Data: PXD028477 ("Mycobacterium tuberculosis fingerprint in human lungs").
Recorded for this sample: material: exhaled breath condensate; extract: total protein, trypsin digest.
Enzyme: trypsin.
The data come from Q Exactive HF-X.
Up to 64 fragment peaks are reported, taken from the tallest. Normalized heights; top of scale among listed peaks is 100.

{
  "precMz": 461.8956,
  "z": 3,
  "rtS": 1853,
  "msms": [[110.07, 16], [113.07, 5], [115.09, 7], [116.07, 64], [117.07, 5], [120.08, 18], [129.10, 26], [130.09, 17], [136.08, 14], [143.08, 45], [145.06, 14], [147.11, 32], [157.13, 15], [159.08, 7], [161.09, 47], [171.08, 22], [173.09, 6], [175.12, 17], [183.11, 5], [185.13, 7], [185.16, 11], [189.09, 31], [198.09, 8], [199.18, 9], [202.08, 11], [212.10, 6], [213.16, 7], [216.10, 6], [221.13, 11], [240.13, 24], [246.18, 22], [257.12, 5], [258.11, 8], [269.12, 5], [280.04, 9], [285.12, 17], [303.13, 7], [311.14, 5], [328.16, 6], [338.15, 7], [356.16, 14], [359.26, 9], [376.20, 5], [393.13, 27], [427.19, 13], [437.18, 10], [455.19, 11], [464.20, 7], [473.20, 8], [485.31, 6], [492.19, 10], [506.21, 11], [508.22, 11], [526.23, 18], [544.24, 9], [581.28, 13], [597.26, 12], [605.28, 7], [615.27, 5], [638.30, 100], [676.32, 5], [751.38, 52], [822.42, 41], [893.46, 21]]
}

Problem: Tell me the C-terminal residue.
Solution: Lysine (K).

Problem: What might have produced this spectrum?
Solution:
#1 STSGGTAALGC(+119.00)LVK, 90%

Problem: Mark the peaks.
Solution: {"y1+": 147.11, "y2+": 246.18, "y3+": 359.26, "y4+": 581.28, "y5+": 638.30, "y6+": 751.38, "y6++": 376.20, "y7+": 822.42, "y8+": 893.46, "b2+": 189.09, "y1-H2O+": 129.10, "y1-NH3+": 130.09, "b2-H2O+": 171.08, "b3-H2O+": 258.11, "b6-H2O+": 473.20, "b7-H2O+": 544.24, "b8-H2O+": 615.27, "a2+": 161.09, "AA-CO internal": 115.09, "SG-CO internal": 117.07, "AA internal": 143.08, "SG internal": 145.06, "AL-CO internal": 157.13, "GT internal": 159.08, "TA internal": 173.09, "AL internal": 185.13, "LV-CO internal": 185.16, "GGT-H2O internal": 198.09, "SGG internal": 202.08, "LV internal": 213.16, "GGT internal": 216.10, "GC(+119.00) internal": 280.04, "TSGG internal": 303.13, "LGC(+119.00) internal": 393.13, "GC(+119.00)LV internal": 492.19, "LGC(+119.00)L internal": 506.21}

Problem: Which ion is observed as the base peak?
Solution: The identity of the m/z 638.30 peak is y5+: the last 5 residues (GCLVK), charge 1+.

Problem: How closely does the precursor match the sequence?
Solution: Against the calculated m/z of 461.8917, the error is +8.4 ppm.

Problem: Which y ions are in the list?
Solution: y1, y2, y3, y4, y5, y6, y7 and y8.

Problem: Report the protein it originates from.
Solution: Immunoglobulin gamma-1 heavy chain (P0DOX5, Homo sapiens), residues 136 to 149 (shared; other genes: 2).